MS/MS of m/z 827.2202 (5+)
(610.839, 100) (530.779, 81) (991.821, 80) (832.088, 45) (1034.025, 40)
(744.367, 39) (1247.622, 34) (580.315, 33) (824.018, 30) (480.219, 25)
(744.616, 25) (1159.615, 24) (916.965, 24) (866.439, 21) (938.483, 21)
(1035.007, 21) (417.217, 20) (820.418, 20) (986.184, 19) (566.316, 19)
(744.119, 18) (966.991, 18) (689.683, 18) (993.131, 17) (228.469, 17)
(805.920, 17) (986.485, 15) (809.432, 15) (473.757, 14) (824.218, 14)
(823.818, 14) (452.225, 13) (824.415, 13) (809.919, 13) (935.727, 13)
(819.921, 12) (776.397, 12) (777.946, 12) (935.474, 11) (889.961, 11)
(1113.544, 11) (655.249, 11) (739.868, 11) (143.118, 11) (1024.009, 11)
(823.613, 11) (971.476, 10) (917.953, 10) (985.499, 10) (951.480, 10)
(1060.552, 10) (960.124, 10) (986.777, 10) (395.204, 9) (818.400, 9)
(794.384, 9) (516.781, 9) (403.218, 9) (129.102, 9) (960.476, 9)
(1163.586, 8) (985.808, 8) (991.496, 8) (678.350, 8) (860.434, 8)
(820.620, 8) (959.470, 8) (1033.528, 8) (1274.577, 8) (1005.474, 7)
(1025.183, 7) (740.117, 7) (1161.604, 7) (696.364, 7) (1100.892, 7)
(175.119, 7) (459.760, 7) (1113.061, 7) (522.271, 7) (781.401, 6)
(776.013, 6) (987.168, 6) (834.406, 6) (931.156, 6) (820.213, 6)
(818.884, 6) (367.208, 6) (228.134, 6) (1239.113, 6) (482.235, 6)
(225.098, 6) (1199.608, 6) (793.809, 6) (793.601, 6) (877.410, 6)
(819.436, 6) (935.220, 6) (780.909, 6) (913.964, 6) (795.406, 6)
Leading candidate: GLSHSLTHLNVPSTGHPATSAPHTNGPQDLRPSTSGVTFR
Match probability: 0.99
Lower-ranked matches: none in contention
Molecular formula: C177H279N57O58
Monoisotopic mass: 4131.0635 Da
Precursor mass error: +0.3 ppm
Share of listed intensity explained: 57%
Cleavages seen: 20 of 39
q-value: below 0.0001
Protein: RBPJ-interacting and tubulin-associated protein 1 (RITA1, Q96K30)
Residues: 197-236
Stretches of unproven order: G1-H4, L6-T7, S13-H16, P17-A18, S20-A21, P27-D29, L30-R31, P32-F39
Fragment ions: 175.119 -> y1 +R; 951.480 -> y9; 610.839 -> y11 2+ +LR; 780.909 -> y14 2+ +PQD; 809.432 -> y15 2+ +G; 866.439 -> y16 2+ +N; 916.965 -> y17 2+ +T; 985.499 -> y18 2+ +H; 1034.025 -> y19 2+ +P; 689.683 -> y19 3+; 1113.061 -> y21 2+ +SA; 1163.586 -> y22 2+ +T; 1247.622 -> y24 2+ +PA; 832.088 -> y24 3+; 959.470 -> y28 3+; 991.821 -> y29 3+ +P; 395.204 -> b4; 482.235 -> b5 +S; 696.364 -> b7 +LT; 417.217 -> b8 2+ +H; 473.757 -> b9 2+ +L; 1060.552 -> b10 +N; 530.779 -> b10 2+; 1159.615 -> b11 +V; 580.315 -> b11 2+; 819.921 -> b16 2+; 1033.528 -> b21 2+; 971.476 -> b29 3+; 1239.113 -> y24-NH3 2+; 678.350 -> b7-H2O; 522.271 -> b10-NH3 2+; 143.118 -> a2; 367.208 -> a4; 823.613 -> precursor-H2O 5+; 823.818 -> precursor-NH3 5+; 225.098 -> SH internal; 228.134 -> LN internal; 480.219 -> PSTGH internal; 820.418 -> b16 2+ M+1; 824.018 -> precursor-NH3 5+ M+1; 824.218 -> precursor-NH3 5+ M+2; 824.415 -> precursor-NH3 5+ M+3

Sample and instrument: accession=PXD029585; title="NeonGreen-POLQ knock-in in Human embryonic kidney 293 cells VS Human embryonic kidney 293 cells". Taxon: Homo sapiens. Pull-down of endogenously NeonGreen-tagged DNA polymerase theta (Polθ) from nuclear extracts of HEK-293T knock-in cells to identify its binding partners, compared with the same beads incubated in extracts of untagged parental HEK cells. The study addresses how Polθ repairs DNA double-strand breaks in mitosis and interacts with homologous recombination proteins; three independent experiments were analysed. Experimental condition: strain: HEK-293T; material: nuclear extract; extract: mNeonGreen-Trap immunoprecipitation. The digest was prepared with trypsin. How were the spectra acquired? On Orbitrap Exploris 480, using HCD.